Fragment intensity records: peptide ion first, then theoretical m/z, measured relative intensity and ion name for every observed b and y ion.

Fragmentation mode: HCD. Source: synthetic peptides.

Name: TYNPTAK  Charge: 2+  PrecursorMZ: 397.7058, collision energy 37
530.293 469 <y5+>
416.250 999 <y4+>
319.198 484 <y3+>
265.118 91 <b2+>
218.150 742 <y2+>
147.113 625 <y1+>

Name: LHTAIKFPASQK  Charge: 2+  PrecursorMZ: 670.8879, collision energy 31
1227.684 5 <y11+>
1194.663 26 <b11+>
1090.625 468 <y10+>
1066.604 14 <b10+>
989.578 211 <y9+>
979.572 17 <b9+>
918.541 122 <y8+>
908.535 6 <b8+>
811.482 50 <b7+>
805.457 189 <y7+>
677.362 231 <y6+>
664.414 23 <b6+>
614.346 231 <y11++>
597.835 39 <b11++>
545.816 85 <y10++>
536.319 106 <b5+>
533.806 11 <b10++>
530.293 417 <y5+>
459.774 10 <y8++>
433.241 21 <y4+>
423.235 112 <b4+>
362.203 92 <y3+>
352.198 196 <b3+>
275.171 35 <y2+>
251.150 999 <b2+>
147.113 76 <y1+>

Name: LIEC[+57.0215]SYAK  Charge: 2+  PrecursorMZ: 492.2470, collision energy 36
870.403 531 <y7+>
757.319 999 <y6+>
628.276 666 <y5+>
468.245 387 <y4+>
381.213 453 <y3+>
227.175 330 <b2+>
218.150 501 <y2+>
147.113 884 <y1+>

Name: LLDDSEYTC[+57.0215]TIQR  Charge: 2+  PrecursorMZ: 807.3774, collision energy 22
1500.663 27 <y12+>
1439.636 56 <b12+>
1387.579 746 <y11+>
1311.577 41 <b11+>
1272.552 244 <y10+>
1198.493 47 <b10+>
1157.526 307 <y9+>
1097.446 53 <b9+>
1070.494 342 <y8+>
941.451 950 <y7+>
937.415 109 <b8+>
836.367 227 <b7+>
778.388 999 <y6+>
750.835 183 <y12++>
694.293 185 <y11++>
677.340 539 <y5+>
673.304 292 <b6+>
636.780 14 <y10++>
579.266 25 <y9++>
544.261 166 <b5+>
535.750 5 <y8++>
517.309 269 <y4+>
457.229 283 <b4+>
416.262 192 <y3+>
342.202 272 <b3+>
303.178 382 <y2+>
227.175 559 <b2+>
175.119 239 <y1+>

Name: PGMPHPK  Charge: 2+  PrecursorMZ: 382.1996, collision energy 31
666.339 763 <y6+>
609.318 133 <y5+>
520.234 328 <b5+>
478.277 372 <y4+>
383.175 97 <b4+>
381.224 107 <y3+>
286.122 126 <b3+>
244.166 999 <y2+>
155.081 533 <b2+>
147.113 221 <y1+>

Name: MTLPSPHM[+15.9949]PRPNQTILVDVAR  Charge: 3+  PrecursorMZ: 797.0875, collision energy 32
1079.083 92 <y19++>
1023.019 999 <b18++>
1022.541 877 <y18++>
974.015 142 <y17++>
930.499 267 <y16++>
881.973 73 <y15++>
813.443 192 <y14++>
785.488 45 <y7+>
739.926 439 <y13++>
672.404 70 <y6+>
559.320 69 <y5+>
346.180 34 <b3+>
345.224 360 <y3+>
233.095 362 <b2+>
175.119 169 <y1+>

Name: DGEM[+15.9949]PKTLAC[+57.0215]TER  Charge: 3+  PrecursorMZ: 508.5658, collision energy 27
888.413 221 <b8+>
850.409 234 <y7+>
775.329 296 <b7+>
749.361 98 <y6+>
704.832 120 <y12++>
676.321 472 <y11++>
636.277 759 <y5+>
611.800 662 <y10++>
565.240 999 <y4+>
538.282 894 <y9++>
489.755 196 <y8++>
449.134 322 <b4+>
405.209 357 <y3+>
388.168 145 <b7++>
318.642 126 <y5++>
304.162 156 <y2+>
302.098 308 <b3+>
283.124 273 <y4++>
175.119 322 <y1+>
173.056 103 <b2+>

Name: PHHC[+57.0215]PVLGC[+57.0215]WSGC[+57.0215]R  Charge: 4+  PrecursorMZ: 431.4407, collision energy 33
1058.466 30 <b9+>
898.435 121 <b8+>
841.414 65 <b7+>
728.330 148 <b6+>
666.292 49 <b11++>
665.282 140 <y5+>
629.261 22 <b5+>
532.208 218 <b4+>
529.737 73 <b9++>
479.203 999 <y4+>
449.721 143 <b8++>
421.211 142 <b7++>
392.171 928 <y3+>
372.178 138 <b3+>
364.668 392 <b6++>
335.150 110 <y2+>
315.134 173 <b5++>
266.608 50 <b4++>
240.105 42 <y4++>
235.119 177 <b2+>
175.119 217 <y1+>

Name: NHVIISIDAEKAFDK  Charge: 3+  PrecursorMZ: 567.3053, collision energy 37
1236.647 57 <y11+>
1123.563 249 <y10+>
1036.531 69 <y9+>
923.447 495 <y8+>
808.420 268 <y7+>
737.383 154 <y6+>
664.378 197 <b6+>
646.354 262 <b12++>
618.827 63 <y11++>
608.340 316 <y5+>
577.346 206 <b5+>
562.285 100 <y10++>
480.245 395 <y4+>
464.262 477 <b4+>
462.227 147 <y8++>
409.208 180 <y3+>
404.714 62 <y7++>
351.178 826 <b3+>
262.140 214 <y2+>
252.109 999 <b2+>
147.113 277 <y1+>

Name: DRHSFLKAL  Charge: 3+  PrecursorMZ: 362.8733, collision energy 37
756.379 179 <b6+>
643.295 582 <b5+>
496.226 547 <b4+>
409.194 425 <b3+>
331.234 178 <y3+>
322.151 81 <b5++>
272.135 999 <b2+>
248.617 253 <b4++>
205.101 332 <b3++>
203.139 156 <y2+>
132.102 748 <y1+>

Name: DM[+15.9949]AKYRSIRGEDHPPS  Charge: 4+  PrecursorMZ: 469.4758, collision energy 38
788.370 8 <b13++>
719.841 149 <b12++>
662.327 84 <b11++>
625.815 6 <y11++>
569.295 12 <b9++>
558.267 20 <b14+++>
538.278 51 <y14+++>
525.916 27 <b13+++>
514.599 15 <y13+++>
491.245 7 <b8++>
480.230 281 <b12+++>
471.901 9 <y12+++>
441.887 80 <b11+++>
334.107 8 <b3+>
300.155 950 <y3+>
263.070 56 <b2+>
203.103 999 <y2+>
106.050 24 <y1+>

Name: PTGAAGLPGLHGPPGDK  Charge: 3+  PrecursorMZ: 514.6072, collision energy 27
1215.648 15 <y13+>
1144.611 39 <y12+>
1087.589 18 <y11+>
974.505 679 <y10+>
877.453 82 <y9+>
835.467 57 <b10+>
722.881 699 <y16++>
722.383 81 <b9+>
707.347 167 <y7+>
698.354 103 <b16++>
672.357 999 <y15++>
643.846 108 <y14++>
640.841 34 <b15++>
608.328 402 <y13++>
572.809 269 <y12++>
570.288 335 <y6+>
568.309 124 <b7+>
563.804 19 <b13++>
544.298 74 <y11++>
513.267 177 <y5+>
487.756 862 <y10++>
486.767 120 <b11++>
455.225 64 <b6+>
439.230 13 <y9++>
416.214 36 <y4+>
410.719 13 <y8++>
398.203 90 <b5+>
354.177 235 <y7++>
327.166 146 <b4+>
319.161 23 <y3+>
262.140 20 <y2+>
256.129 85 <b3+>
199.108 408 <b2+>
147.113 124 <y1+>

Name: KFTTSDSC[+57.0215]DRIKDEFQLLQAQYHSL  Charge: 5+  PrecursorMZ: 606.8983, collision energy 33
1093.033 74 <b18++>
1036.491 192 <b17++>
979.949 270 <b16++>
959.495 88 <y8+>
915.920 157 <b15++>
885.422 67 <y22+++>
846.410 363 <y7+>
842.386 292 <b14++>
795.390 50 <b20+++>
777.865 219 <b13++>
767.357 78 <b7+>
729.025 60 <b18+++>
720.351 277 <b12++>
718.352 999 <y6+>
691.330 561 <b17+++>
680.325 302 <b6+>
656.304 402 <b11++>
653.635 508 <b16+++>
647.315 433 <y5+>
610.949 290 <b15+++>
599.761 169 <b10++>
565.298 57 <b5+>
561.926 41 <b14+++>
519.256 643 <y4+>
518.912 60 <b13+++>
478.266 44 <b4+>
423.709 34 <y7++>
377.218 85 <b3+>
359.680 100 <y6++>
356.193 876 <y3+>
324.161 92 <y5++>
276.171 275 <b2+>
219.134 101 <y2+>
132.102 309 <y1+>
110.071 688 <imm(H)>

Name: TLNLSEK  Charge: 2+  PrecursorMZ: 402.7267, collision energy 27
703.398 160 <y6+>
590.314 999 <y5+>
476.271 145 <y4+>
363.187 214 <y3+>
276.155 81 <y2+>
215.139 291 <b2+>
147.113 244 <y1+>